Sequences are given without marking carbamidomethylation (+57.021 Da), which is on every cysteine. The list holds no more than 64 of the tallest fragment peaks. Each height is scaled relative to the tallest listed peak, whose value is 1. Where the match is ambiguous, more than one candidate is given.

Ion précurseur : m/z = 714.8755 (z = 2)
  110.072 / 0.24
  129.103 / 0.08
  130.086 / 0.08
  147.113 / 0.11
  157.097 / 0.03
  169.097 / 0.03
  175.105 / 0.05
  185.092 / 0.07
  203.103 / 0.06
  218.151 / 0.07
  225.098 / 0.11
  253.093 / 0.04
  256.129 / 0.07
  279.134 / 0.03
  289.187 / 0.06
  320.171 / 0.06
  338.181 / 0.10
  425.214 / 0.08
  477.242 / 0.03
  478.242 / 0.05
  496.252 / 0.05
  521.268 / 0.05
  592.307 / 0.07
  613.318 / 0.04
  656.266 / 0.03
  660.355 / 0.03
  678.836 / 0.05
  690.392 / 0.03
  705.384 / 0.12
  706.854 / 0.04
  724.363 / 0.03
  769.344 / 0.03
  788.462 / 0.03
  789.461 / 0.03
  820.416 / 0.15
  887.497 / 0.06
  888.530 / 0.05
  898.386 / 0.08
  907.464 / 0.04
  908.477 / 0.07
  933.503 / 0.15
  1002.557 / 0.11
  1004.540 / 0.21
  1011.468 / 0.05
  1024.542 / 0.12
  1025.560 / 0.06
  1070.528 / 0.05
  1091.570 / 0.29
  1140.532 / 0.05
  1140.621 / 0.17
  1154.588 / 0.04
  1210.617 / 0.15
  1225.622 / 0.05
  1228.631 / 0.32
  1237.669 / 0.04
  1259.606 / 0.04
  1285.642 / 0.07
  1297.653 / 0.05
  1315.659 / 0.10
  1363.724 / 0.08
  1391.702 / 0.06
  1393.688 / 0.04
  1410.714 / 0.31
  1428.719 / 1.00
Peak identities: 110.072 imm H; 320.171 b3-H2O; 338.181 b3; 425.214 b4; 478.242 b5-H2O; 496.252 b5; 521.268 y5; 592.307 y6; 705.384 y7; 724.363 b7; 820.416 y8; 908.477 b9; 933.503 y9; 1004.540 y10; 1091.570 y11; 1210.617 y12-H2O; 1228.631 y12; 1297.653 y13-H2O; 1315.659 y13
Possible peptides:
  LSHSALDLAGSTTR (prob. 0.99)
Mods: none | Chemical formula: C59H101N19O22 | Explained intensity: 38%

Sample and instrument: This one is from Arabidopsis thaliana. Conditions of this sample: strain: Col-0; material: root; treatment: biotin 150 µM, 1 h; extract: streptavidin pull-down of biotinylated proteins. The digest was prepared with trypsin. These spectra were measured on Q Exactive HF. Fragments with a clear isotope pattern were recalculated as singly charged ions.